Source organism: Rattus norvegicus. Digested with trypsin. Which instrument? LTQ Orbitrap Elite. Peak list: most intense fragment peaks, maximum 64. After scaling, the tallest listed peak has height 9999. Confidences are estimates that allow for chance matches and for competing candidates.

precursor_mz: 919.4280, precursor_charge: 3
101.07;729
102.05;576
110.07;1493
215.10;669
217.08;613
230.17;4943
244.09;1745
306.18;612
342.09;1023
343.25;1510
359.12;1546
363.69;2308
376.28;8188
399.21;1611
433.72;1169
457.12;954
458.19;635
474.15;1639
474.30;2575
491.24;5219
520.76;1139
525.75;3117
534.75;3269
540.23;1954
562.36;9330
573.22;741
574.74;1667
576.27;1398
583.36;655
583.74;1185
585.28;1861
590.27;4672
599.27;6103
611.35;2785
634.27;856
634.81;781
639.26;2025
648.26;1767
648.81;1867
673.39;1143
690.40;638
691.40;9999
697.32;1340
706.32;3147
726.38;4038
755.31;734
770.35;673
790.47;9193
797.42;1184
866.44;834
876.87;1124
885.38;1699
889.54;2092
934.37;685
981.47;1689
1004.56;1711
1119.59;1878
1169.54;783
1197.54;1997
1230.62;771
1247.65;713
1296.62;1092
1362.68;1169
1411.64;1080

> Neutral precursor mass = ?
2755.262 Da, i.e. (m/z − 1.00728) × 3.

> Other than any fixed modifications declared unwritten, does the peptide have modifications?
Yes, modified as follows: a TMT 6/10/11-plex tag on the N-terminus, phosphorylation on S6 and a TMT 6/10/11-plex tag on K19.

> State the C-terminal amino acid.
K (lysine).

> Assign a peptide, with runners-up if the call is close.
(+229.16)-LMHDAS(+79.97)DSEVDQDDVVEWK(+229.16)
Probability: 99%
Close rivals: none

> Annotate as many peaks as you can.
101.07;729 [immonium Q]
102.05;576 [immonium E]
110.07;1493 [immonium H]
215.10;669 [VD internal]
217.08;613 [SE internal]
230.17;4943 [tag ion]
244.09;1745 [DQ internal]
306.18;612 [b3++]
342.09;1023 [unassigned]
343.25;1510 [b1]
359.12;1546 [DQD internal]
363.69;2308 [b4++]
376.28;8188 [y1]
399.21;1611 [b5++]
433.72;1169 [b6-H3PO4++]
457.12;954 [unassigned]
458.19;635 [VDQD internal]
474.15;1639 [DQDD internal]
474.30;2575 [b2]
491.24;5219 [b7-H3PO4++]
520.76;1139 [unassigned]
525.75;3117 [unassigned]
534.75;3269 [b8-H3PO4++]
540.23;1954 [b7++]
562.36;9330 [y2]
573.22;741 [unassigned]
574.74;1667 [b8-H2O++]
576.27;1398 [unassigned]
583.36;655 [a3]
583.74;1185 [b8++]
585.28;1861 [unassigned]
590.27;4672 [unassigned]
599.27;6103 [b9-H3PO4++]
611.35;2785 [b3]
634.27;856 [unassigned]
634.81;781 [unassigned]
639.26;2025 [b9-H2O++]
648.26;1767 [b9++]
648.81;1867 [b10-H3PO4++]
673.39;1143 [y3-H2O]
690.40;638 [unassigned]
691.40;9999 [y3]
697.32;1340 [unassigned]
706.32;3147 [b11-H3PO4++]
726.38;4038 [b4]
755.31;734 [b11++]
770.35;673 [b12-H3PO4++]
790.47;9193 [y4]
797.42;1184 [b5]
866.44;834 [b6-H3PO4]
876.87;1124 [unassigned]
885.38;1699 [b14-H3PO4++]
889.54;2092 [y5]
934.37;685 [b14++]
981.47;1689 [b7-H3PO4]
1004.56;1711 [y6]
1119.59;1878 [y7]
1169.54;783 [unassigned]
1197.54;1997 [b9-H3PO4]
1230.62;771 [y8-NH3]
1247.65;713 [y8]
1296.62;1092 [b10-H3PO4]
1362.68;1169 [y9]
1411.64;1080 [b11-H3PO4]

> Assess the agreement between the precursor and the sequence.
Against the calculated m/z of 919.4224, the error is +6.1 ppm.

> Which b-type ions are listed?
b1, b2, b3, b4, b5, b7, b8, b9, b11 and b14.